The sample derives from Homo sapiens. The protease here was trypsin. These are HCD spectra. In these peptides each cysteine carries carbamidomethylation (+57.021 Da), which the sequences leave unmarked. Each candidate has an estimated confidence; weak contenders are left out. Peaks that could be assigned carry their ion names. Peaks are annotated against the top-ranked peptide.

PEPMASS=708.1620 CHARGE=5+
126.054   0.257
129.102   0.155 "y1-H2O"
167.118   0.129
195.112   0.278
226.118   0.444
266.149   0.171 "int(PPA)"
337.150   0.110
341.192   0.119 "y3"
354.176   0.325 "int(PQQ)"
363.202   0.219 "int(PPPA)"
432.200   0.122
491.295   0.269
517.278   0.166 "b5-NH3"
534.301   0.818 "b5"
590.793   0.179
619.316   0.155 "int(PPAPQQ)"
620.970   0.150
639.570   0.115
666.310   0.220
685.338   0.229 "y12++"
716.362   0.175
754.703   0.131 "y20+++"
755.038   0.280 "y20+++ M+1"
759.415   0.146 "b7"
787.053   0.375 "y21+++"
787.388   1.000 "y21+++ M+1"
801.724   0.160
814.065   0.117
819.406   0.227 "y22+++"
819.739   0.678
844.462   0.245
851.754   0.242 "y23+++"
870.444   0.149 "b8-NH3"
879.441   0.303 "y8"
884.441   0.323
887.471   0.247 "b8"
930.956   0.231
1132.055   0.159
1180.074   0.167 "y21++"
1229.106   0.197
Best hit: [Carbamyl]-KPPPAPQQPPPPPAPHPQQHPQQHPQNQAHGK - 90%
Precursor error: +0.4 ppm; Cleavages seen: 10 of 31; Protein: Cytoskeleton-associated protein 4 (CKAP4, Q07065); Protein positions: 35-66; Taxon: Homo sapiens; Measured neutral mass: 3535.774 Da; Residues the ladder does not order: K1-A5, P6-Q7, P13-H20, P21-H24, P25-A29, H30-K32